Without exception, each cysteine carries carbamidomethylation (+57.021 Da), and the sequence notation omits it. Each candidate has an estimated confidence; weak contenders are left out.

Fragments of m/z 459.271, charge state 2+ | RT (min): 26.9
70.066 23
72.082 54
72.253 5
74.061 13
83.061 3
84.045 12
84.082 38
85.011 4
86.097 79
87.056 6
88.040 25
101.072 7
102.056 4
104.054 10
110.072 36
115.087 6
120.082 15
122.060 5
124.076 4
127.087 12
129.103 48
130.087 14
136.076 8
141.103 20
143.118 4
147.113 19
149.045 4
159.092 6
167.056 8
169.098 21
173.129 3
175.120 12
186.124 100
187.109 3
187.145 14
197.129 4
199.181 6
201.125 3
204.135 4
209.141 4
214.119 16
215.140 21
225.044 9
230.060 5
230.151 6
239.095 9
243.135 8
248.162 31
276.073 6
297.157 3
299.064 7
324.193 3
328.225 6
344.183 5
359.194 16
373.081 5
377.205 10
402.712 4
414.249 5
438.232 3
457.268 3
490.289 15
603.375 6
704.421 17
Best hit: NVTIIETK
Confidence in the match: confident, 99%
Chemical formula: C40H72N10O14
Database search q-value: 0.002
Order not shown by the fragments: N1-V2
Matched peaks:
ion	m/z
y1	147.113
y2	248.162
y3	377.205
y4	490.289
y5	603.375
y6	704.421
b2	214.119
y1-H2O	129.103
y1-NH3	130.087
y2-H2O	230.151
y3-H2O	359.194
b3-H2O	297.157
a1	87.056
a2	186.124
int(VT-CO)	173.129
int(TI-CO)	187.145
int(TI-H2O)	197.129
int(VT)	201.125
int(TI)	215.140
int(IE)	243.135
int(TII)	328.225
int(IET)	344.183
int(TIIE)	457.268
V immonium	72.082
T immonium	74.061
E-H2O immonium	84.045
K-NH3 immonium	84.082
L/I immonium	86.097
E immonium	102.056

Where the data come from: Species in the dataset: Candidatus Kuenenia stuttgartensis and Candidatus Brocadia sapporoensis. The sample: material: enrichment culture biomass. Digestion protease: trypsin. Mass spectrometer Q Exactive, fragmentation HCD.